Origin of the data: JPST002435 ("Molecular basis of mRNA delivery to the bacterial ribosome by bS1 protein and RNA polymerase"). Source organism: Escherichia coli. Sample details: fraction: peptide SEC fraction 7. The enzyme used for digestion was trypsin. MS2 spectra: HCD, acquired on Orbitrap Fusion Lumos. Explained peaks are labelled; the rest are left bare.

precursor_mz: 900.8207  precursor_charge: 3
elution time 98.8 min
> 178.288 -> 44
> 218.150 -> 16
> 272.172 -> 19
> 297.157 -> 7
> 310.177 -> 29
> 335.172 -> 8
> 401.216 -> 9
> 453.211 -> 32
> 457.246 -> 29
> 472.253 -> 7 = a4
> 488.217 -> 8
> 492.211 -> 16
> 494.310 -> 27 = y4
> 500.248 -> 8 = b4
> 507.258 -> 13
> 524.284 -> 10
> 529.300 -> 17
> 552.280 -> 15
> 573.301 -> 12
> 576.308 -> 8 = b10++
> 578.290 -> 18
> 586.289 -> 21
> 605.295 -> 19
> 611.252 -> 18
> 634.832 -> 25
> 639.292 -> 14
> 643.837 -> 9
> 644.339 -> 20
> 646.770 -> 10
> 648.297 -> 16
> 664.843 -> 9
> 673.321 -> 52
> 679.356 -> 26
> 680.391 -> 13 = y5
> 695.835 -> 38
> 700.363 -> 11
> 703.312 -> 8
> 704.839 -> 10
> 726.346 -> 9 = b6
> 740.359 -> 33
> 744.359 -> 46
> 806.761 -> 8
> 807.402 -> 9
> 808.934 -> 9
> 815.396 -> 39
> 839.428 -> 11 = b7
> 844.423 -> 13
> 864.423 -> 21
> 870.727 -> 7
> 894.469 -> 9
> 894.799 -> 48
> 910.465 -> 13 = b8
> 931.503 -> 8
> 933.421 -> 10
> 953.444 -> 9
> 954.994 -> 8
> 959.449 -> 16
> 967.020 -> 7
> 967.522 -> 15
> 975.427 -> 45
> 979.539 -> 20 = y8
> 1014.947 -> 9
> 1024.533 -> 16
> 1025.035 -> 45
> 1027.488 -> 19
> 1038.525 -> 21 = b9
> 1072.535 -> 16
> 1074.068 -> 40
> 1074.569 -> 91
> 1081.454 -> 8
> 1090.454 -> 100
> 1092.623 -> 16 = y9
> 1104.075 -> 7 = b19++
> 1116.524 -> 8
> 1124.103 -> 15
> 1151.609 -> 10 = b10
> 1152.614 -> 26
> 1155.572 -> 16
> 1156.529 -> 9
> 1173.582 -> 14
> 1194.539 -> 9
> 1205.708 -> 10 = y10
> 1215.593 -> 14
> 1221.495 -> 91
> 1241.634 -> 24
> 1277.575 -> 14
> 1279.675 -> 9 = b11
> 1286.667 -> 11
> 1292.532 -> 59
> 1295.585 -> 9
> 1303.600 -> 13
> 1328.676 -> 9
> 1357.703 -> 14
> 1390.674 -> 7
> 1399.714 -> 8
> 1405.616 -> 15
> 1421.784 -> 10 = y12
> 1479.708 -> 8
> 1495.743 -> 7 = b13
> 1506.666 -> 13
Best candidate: DRDIPELAQLQSEILDAIWPHLK, probability 0.90
Modified residues: none
Precursor error: +4.4 ppm
Explained intensity: 11%
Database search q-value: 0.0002
Source protein: Ribosomal RNA small subunit methyltransferase B (rsmB, Q8XEE5)
Position in protein: 343-365
Stretches of unproven order: D1-I4, P5-E6, S12-E13, D16-I18, P20-K23